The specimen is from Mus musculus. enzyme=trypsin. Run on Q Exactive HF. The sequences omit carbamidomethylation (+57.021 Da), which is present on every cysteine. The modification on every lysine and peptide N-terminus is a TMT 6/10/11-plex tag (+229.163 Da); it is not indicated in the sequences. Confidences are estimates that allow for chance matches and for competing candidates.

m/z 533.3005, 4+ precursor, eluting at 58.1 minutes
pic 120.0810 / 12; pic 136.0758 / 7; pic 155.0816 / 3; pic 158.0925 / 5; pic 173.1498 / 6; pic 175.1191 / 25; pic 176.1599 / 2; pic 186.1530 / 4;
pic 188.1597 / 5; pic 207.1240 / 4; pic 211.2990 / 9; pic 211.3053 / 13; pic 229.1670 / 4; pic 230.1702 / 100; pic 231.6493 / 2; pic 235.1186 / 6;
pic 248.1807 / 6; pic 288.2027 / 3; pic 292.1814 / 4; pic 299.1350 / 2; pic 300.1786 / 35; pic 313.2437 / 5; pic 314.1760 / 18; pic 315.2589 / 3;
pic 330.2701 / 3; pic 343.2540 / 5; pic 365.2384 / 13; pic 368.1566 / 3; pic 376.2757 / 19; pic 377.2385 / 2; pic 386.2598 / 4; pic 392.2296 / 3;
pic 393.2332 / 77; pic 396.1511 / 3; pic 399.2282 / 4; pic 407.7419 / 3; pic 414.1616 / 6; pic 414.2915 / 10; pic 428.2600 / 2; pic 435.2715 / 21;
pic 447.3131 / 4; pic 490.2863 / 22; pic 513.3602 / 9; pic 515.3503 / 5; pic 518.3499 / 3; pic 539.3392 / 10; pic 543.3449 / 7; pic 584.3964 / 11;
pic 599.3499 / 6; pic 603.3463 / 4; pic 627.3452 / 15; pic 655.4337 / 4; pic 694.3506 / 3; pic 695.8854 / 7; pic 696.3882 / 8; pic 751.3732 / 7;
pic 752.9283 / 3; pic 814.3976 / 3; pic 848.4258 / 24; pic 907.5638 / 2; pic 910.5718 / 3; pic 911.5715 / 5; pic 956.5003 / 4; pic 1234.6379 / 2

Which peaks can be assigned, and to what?
y1+ +R	175.1191
y2+ +L	288.2027
y3+ +F	435.2715
y6+ +GSD	694.3506
y7+ +G	751.3732
y8+ +P	848.4258
y9++ +K	603.3463
y11++ +GQ	695.8854
b1+ +Y	393.2332
b2+ +P	490.2863
b3+ +H	627.3452
b3++	314.1760
b5++ +LG	399.2282
b7+++ +QK	428.2600
y1-NH3+	158.0925
a1+	365.2384
a3+	599.3499
PG internal	155.0816
PH-CO internal	207.1240
PH internal	235.1186
PGGS internal	299.1350
PGGSD internal	414.1616
GQK internal	543.3449
F immonium	120.0810
Y immonium	136.0758
tag ion	230.1702
y11++ M+1	696.3882

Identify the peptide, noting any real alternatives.
1. YPHLGQKPGGSDFLR [very high]

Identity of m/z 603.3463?
m/z: 603.3463 | Ion: y9++ | Description: the last 9 residues (KPGGSDFLR), charge 2+

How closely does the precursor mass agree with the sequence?
Calc. m/z 533.3020, error -2.7 ppm.

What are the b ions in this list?
b1, b2, b3, b5 and b7.

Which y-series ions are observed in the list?
y1, y2, y3, y6, y7, y8, y9 and y11.